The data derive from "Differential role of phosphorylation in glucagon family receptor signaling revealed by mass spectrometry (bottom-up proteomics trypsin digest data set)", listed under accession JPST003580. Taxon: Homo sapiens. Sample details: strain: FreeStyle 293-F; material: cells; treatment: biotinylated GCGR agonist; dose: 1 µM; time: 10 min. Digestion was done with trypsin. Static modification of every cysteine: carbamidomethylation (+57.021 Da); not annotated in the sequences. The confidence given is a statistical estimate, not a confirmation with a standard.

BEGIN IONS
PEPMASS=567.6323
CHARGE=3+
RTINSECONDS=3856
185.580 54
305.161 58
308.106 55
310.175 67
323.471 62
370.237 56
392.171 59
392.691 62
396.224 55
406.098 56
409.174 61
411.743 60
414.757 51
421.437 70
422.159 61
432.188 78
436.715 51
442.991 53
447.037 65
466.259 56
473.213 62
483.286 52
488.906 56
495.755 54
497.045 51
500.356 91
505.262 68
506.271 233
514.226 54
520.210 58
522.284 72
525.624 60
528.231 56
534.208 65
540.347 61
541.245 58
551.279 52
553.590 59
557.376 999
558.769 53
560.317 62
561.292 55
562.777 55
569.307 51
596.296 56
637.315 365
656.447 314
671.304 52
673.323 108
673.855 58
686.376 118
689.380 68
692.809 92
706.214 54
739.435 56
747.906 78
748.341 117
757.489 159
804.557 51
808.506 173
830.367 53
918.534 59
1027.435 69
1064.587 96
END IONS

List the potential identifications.
1. PHASIMFCTVGVLLR	0.99

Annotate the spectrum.
- y5, 557.376
- b6, 637.315
- y6, 656.447
- b5, 506.271
- y7, 757.489
- y9, 1064.587
- y4, 500.356
- b9-H2O, 1027.435
- y12-H2O++, 689.380
- b7++, 392.691
- y5-NH3, 540.347
- int FC, 308.106
- b9-H2O++, 514.226

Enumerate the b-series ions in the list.
b5, b6 and b7.

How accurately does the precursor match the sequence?
Since the calculated m/z is 567.6373, the error works out to -8.9 ppm.